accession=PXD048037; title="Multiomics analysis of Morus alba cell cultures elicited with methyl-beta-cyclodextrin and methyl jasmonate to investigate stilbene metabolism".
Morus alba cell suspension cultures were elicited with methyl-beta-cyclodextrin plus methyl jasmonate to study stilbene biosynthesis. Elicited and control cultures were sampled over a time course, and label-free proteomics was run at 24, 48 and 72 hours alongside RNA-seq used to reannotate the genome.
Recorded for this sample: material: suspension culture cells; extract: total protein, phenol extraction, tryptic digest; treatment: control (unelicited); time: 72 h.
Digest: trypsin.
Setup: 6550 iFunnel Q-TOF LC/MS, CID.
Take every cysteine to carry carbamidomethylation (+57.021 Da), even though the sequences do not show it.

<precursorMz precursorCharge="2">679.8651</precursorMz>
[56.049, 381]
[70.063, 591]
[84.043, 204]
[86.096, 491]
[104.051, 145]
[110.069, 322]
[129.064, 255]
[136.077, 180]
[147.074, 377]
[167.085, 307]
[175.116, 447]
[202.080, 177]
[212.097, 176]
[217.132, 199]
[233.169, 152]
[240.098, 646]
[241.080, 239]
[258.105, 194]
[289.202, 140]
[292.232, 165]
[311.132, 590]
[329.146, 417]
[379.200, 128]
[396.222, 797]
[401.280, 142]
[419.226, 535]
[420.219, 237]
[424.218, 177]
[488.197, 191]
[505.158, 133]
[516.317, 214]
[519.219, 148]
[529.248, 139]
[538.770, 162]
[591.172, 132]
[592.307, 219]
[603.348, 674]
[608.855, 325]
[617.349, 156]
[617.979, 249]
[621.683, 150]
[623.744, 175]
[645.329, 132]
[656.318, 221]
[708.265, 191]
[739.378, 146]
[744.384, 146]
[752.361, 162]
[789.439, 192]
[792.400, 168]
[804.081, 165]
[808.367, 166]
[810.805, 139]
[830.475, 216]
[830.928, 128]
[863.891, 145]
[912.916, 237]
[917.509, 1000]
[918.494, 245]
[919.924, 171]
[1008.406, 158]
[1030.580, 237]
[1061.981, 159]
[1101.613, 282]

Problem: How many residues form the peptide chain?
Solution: Peptide length = 12 residues.

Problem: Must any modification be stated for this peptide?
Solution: None to report.

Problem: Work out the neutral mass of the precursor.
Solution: Computed: 1357.716 Da. Method: (m/z − 1.00728) × 2.

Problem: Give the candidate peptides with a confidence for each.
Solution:
1) EQAISNLSDLLR (confident)

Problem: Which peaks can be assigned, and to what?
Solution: 175.12 [y1], 401.28 [y3], 516.32 [y4], 603.35 [y5], 830.48 [y7], 917.51 [y8], 1030.58 [y9], 1101.61 [y10], 258.11 [b2], 329.15 [b3], 240.10 [b2-H2O], 241.08 [b2-NH3], 311.13 [b3-H2O], 424.22 [b4-H2O], 84.04 [immonium E-H2O], 86.10 [immonium L/I]

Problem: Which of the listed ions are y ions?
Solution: y1, y3, y4, y5, y7, y8, y9 and y10.